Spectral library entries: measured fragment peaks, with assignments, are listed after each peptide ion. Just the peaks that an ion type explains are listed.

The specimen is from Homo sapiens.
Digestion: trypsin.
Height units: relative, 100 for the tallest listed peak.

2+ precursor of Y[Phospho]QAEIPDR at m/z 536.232
216.040 22 a1
344.104 6 a2
355.063 5 b2-NH3
372.096 23 b2
387.199 45 y3
426.107 11 b3-NH3
443.136 5 b3
500.286 26 y4
572.174 13 b4
629.325 46 y5
685.265 7 b5
700.371 100 y6
811.396 9 y7-NH3
Confidence: 99%